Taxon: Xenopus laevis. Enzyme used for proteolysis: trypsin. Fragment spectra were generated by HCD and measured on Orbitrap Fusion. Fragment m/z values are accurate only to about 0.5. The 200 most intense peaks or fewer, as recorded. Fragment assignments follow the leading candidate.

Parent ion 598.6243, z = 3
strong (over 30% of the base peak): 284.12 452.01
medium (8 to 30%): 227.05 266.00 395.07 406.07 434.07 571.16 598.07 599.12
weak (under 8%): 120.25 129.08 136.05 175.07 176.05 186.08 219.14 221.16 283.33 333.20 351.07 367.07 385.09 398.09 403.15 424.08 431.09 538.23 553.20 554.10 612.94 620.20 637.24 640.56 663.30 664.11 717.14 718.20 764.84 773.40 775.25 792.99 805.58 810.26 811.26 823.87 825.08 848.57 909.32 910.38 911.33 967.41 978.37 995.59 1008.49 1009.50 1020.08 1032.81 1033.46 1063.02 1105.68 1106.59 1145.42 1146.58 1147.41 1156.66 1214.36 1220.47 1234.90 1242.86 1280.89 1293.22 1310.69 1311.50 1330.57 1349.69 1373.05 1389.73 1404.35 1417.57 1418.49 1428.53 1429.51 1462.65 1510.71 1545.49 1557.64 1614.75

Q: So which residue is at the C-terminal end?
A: Residue: arginine (R).

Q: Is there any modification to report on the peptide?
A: The answer is no.

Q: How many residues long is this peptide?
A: It has 16 residues.

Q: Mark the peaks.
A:
ion	m/z
y1 +R	175.07
y3 +GT	333.20
y7 2+	406.07
y8 +V	909.32
y9 +V	1008.49
y14 2+	773.40
y15 2+ +T	823.87
y4-NH3	431.09
y5-H2O 2+	266.00
b8-H2O 2+	434.07
a2	221.16
y8 M+1	910.38
y9 M+1	1009.50

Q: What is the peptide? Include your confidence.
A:
  FTTNANHVVFNTDGTR	confident